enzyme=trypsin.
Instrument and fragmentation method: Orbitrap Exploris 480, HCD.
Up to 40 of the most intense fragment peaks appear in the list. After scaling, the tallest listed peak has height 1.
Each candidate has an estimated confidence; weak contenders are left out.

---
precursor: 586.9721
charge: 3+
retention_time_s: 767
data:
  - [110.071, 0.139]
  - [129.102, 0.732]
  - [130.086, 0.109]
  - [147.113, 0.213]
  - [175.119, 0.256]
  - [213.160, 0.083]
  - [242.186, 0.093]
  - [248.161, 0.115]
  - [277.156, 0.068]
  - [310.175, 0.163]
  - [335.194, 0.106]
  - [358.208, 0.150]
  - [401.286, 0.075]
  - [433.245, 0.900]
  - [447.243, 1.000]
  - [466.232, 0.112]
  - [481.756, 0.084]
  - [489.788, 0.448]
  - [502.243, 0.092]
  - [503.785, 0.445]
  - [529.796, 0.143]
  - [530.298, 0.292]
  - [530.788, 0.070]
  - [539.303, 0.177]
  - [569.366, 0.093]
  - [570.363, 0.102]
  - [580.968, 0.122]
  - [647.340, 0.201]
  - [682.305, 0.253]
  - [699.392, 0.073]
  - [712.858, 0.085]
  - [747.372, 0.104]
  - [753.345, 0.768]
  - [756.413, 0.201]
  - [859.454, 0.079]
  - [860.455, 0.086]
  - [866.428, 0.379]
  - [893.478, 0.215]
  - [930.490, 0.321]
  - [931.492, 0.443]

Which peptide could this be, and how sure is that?
SKRPVMGHIASEMSTK
Certainty: 0.99
Lower-ranked matches: none in contention

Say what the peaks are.
  110.071 imm(H)
  129.102 y1-H2O
  130.086 y1-NH3
  147.113 y1
  248.161 y2
  335.194 y3
  447.243 b8 2+
  466.232 y4
  502.243 y9 2+
  503.785 b9 2+
  530.298 b10-H2O 2+
  530.788 b10-NH3 2+
  539.303 b10 2+
  580.968 precursor-H2O 3+
  647.340 b12 2+
  682.305 y6
  699.392 b6
  712.858 b13 2+
  747.372 b14-H2O 2+
  753.345 y7
  756.413 b7
  866.428 y8
  893.478 b8

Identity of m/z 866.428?
The signal at m/z 866.428 is annotated y8: the last 8 residues (IASEMSTK), charge 1+.

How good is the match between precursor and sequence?
Taking 586.9712 as the calculated m/z, the error equals +1.6 ppm.

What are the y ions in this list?
y1, y2, y3, y4, y6, y7, y8 and y9.

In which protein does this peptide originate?
UDP-N-acetylmuramoyl-L-alanyl-D-glutamate--2,6-diaminopimelate ligase (murE, F0RDS9, Cellulophaga lytica), residues 382 to 397.